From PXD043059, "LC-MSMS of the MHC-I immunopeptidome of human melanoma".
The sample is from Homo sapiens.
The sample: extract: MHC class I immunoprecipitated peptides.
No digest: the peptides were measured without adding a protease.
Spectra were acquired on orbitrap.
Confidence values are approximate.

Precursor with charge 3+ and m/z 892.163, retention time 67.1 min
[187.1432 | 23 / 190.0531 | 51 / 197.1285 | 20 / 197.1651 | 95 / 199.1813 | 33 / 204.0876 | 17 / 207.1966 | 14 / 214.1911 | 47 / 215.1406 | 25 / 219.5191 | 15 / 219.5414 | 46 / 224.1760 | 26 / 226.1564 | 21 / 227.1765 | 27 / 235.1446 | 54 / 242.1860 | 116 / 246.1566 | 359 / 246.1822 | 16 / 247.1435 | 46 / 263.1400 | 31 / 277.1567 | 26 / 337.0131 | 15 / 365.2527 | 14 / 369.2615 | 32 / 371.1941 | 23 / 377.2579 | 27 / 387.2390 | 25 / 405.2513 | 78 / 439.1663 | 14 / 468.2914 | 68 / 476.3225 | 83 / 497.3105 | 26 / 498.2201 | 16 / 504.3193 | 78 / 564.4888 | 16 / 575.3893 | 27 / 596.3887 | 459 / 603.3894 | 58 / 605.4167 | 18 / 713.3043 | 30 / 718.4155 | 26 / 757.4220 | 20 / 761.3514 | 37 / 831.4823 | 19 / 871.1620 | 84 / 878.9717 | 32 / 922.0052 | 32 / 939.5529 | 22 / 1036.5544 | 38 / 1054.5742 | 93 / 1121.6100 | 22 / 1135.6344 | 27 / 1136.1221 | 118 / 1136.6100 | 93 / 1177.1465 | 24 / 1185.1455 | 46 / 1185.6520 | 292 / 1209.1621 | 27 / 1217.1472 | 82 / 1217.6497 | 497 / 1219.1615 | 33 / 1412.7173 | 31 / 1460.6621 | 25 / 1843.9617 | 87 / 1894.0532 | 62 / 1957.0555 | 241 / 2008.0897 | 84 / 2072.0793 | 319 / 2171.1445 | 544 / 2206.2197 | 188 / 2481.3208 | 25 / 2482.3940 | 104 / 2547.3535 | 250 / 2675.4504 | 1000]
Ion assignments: 214.1911 a2 | 224.1760 b2-H2O | 242.1860 b2 | 246.1822 y2 | 377.2579 a3 | 387.2390 b3-H2O | 405.2513 b3 | 476.3225 a4 | 504.3193 b4 | 575.3893 a5 | 596.3887 y5 | 603.3894 b5 | 718.4155 b6 | 757.4220 y13 2+ | 878.9717 y15 2+ | 939.5529 y8 | 1036.5544 y18 2+ | 1185.1455 y21-CH4SO 2+ | 1217.1472 y21 2+ | 1843.9617 y16 | 1957.0555 y17 | 2008.0897 y18-CH4SO | 2072.0793 y18 | 2171.1445 y19 | 2206.2197 y20-CH4SO
Best candidate: KIYVVDLSNERAM[+15.9949]SLTIEPRPVK [99%]
Modified residues: oxidation on M13
Theoretical neutral mass: 2673.4524 Da
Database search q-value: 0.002
Protein's organism: Homo sapiens
Neutral mass: 2673.467 Da